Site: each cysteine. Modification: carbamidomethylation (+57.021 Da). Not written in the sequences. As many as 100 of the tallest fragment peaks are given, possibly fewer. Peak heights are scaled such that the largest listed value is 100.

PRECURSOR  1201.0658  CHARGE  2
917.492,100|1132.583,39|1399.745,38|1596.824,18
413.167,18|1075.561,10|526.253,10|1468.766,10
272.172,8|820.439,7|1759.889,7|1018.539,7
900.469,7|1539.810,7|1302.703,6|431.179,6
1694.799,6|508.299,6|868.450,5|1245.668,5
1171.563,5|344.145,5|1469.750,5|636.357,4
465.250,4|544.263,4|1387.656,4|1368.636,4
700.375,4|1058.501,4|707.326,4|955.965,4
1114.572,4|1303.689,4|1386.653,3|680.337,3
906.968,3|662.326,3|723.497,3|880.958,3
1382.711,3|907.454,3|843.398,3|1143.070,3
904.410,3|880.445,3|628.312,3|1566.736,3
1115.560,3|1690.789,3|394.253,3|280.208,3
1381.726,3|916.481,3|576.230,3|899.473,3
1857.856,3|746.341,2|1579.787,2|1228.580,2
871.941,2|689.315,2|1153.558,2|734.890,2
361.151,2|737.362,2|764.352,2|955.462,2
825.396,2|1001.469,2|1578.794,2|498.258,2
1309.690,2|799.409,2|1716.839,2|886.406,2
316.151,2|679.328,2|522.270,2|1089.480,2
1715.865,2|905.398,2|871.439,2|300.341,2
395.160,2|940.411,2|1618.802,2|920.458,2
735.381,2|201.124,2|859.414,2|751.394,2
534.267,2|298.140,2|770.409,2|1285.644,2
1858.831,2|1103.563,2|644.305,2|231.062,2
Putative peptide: DDLSLYGAS(ph)PGLGGTPPSQNNVR(+6)
Confidence: 0.99
Modified residues: phosphorylation on S9 and a heavy SILAC label on R23; Elemental formula: C92[13C]6H156N29O39P; Monoisotopic mass: 2400.1054 Da; Error: +4.8 ppm; Share of listed intensity explained: 73%; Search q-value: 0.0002; Taxon: Homo sapiens; Precursor neutral mass: 2400.117 Da
Annotation:
201.124: int LS
231.062: b2+
280.208: y2+
316.151: a3+
344.145: b3+
394.253: y3+
413.167: b4-H2O+
431.179: b4+
508.299: y4+
526.253: b5-H2O+
544.263: b5+
636.357: y5+
679.328: a6+
689.315: b6-H2O+
700.375: y14++
707.326: b6+
734.890: y15-H3PO4++
746.341: b7-H2O+
764.352: b7+
770.409: y16-H3PO4++
820.439: y7+
880.445: y18-H3PO4++
899.473: y8-H2O+
900.469: y8-NH3+
904.410: b9-H3PO4+
917.492: y8+
1001.469: b10-H3PO4+
1018.539: y9+
1075.561: y10+
1114.572: y11-H2O+
1115.560: y11-NH3+
1132.583: y11+
1171.563: b12-H3PO4+
1228.580: b13-H3PO4+
1245.668: y12+
1381.726: y14-H2O+
1382.711: y14-NH3+
1386.653: b15-H3PO4+
1387.656: b15-H3PO4+ iso1
1399.745: y14+
1468.766: y15-H3PO4+
1539.810: y16-H3PO4+
1566.736: y15+
1596.824: y17-H3PO4+
1694.799: y17+
1759.889: y18-H3PO4+
1857.856: y18+

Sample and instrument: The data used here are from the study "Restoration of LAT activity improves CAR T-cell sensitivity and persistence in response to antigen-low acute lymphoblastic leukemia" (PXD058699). Organism(s): Homo sapiens. Conditions of this sample: strain: Jurkat (CD22BBz CAR clone) co-incubated with NALM6; material: cells; time: 15 min co-incubation; extract: phosphopeptides (TiO2 and Fe-NTA enrichment); fraction: high pH fraction 11. Peptides were produced with trypsin as the protease. Fragmentation: HCD; instrument: Q Exactive HF-X.